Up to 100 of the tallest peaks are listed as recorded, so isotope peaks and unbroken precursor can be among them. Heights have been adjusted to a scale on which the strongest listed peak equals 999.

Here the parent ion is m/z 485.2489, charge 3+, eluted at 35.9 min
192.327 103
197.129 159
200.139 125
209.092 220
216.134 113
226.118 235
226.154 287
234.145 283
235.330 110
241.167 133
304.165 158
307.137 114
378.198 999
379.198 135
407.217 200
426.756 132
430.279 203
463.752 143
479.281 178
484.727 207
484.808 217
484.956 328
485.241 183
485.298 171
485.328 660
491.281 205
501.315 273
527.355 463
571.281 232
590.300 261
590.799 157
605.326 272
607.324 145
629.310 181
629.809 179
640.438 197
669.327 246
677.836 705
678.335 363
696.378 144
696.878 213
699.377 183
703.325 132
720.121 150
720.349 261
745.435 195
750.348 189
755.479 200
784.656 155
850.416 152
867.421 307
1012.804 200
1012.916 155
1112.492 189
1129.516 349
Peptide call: VPKDFFDNLGSSK
ID confidence: high
Calculated mass: 1452.7249 Da; Share of listed intensity explained: 43%; Bonds covered: 9 of 12; Protein: TOG domain-containing protein (CTHT_0020330, G0S3A7); Protein positions: 287-299; Protein's organism: Chaetomium thermophilum; Precursor neutral mass: 1452.725 Da; Order taken from the database: D4-F5, G10-S11, S12-K13
Matched peaks: 197.13 is b2; 216.13 is y2-H2O; 226.15 is int(PK); 234.15 is y2; 378.20 is y4; 379.20 is y4 M+1; 491.28 is y5; 605.33 is y6; 629.31 is y11^2+; 629.81 is y11^2+ M+1; 669.33 is y12-NH3^2+; 677.84 is y12^2+; 678.34 is y12^2+ M+1; 703.33 is y7-NH3; 720.35 is y7; 750.35 is int(PKDFFD); 867.42 is y8; 1112.49 is y10-NH3; 1129.52 is y10

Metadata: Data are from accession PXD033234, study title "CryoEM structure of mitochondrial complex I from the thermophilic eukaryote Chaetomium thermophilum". Organism: Thermochaetoides thermophila. Sample conditions: material: purified mitochondrial complex I. Protease used: trypsin. Acquisition details: instrument Orbitrap Fusion Lumos, fragmentation HCD.